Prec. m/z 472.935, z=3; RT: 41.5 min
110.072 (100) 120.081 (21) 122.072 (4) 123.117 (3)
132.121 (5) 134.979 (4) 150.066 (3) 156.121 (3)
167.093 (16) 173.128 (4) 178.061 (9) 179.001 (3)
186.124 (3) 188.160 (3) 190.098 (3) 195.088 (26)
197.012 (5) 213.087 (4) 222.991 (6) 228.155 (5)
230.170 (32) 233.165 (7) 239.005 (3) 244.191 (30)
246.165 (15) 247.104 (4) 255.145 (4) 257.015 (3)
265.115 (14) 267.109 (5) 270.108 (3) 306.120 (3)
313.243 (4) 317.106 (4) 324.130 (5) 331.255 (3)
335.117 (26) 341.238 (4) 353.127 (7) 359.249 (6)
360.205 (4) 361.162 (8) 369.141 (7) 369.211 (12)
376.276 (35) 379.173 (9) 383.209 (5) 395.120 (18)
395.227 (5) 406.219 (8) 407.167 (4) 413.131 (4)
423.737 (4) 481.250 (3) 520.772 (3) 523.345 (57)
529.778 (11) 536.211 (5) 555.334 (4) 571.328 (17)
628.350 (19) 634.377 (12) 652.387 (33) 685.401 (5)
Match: no confident match
Precursor neutral mass: 1415.783 Da

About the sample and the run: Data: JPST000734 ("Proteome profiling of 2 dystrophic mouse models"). Organism of origin: Mus musculus. The sample: strain: C57BL/6 background; material: tibialis anterior muscle; health: mixed: healthy and Duchenne muscular dystrophy models; multiplexed genotypes: wild type, mdx, mdx52 (3 mice each); fraction: IEF fraction 72. Proteins were proteolysed with trypsin. Fragmentation: HCD; instrument: Q Exactive.